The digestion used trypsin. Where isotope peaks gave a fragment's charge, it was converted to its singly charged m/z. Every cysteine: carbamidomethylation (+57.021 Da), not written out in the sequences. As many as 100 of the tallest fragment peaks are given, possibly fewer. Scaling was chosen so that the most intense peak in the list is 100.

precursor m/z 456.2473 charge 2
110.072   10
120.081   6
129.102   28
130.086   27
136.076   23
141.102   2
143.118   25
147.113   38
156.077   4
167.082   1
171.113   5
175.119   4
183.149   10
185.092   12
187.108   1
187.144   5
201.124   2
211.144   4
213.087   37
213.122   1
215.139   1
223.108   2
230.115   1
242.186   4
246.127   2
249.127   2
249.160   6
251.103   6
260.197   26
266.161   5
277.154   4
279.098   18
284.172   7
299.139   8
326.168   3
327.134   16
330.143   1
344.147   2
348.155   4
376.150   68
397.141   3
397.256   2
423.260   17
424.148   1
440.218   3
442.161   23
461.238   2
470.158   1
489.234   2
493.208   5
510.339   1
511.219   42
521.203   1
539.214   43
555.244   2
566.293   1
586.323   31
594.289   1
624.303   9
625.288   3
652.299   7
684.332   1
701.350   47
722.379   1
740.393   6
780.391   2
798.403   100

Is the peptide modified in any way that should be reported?
None.

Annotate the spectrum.
m/z 129.102: y1-H2O
m/z 130.086: y1-NH3
m/z 136.076: imm. Y
m/z 147.113: y1
m/z 183.149: a2
m/z 185.092: int. PD-CO
m/z 211.144: b2
m/z 213.087: int. PD
m/z 242.186: y2-H2O
m/z 249.160: int. YI-CO
m/z 251.103: int. DY-CO
m/z 260.197: y2
m/z 277.154: int. YI
m/z 279.098: int. DY
m/z 299.139: int. YY-CO
m/z 326.168: b3
m/z 327.134: int. YY
m/z 376.150: int. PDY
m/z 423.260: y3
m/z 440.218: int. YYI
m/z 442.161: int. DYY
m/z 461.238: a4
m/z 489.234: b4
m/z 539.214: int. PDYY
m/z 555.244: int. DYYI
m/z 586.323: y4
m/z 624.303: a5
m/z 652.299: b5
m/z 701.350: y5
m/z 780.391: y6-H2O
m/z 798.403: y6

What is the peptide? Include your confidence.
{"LPDYYIK": 0.99}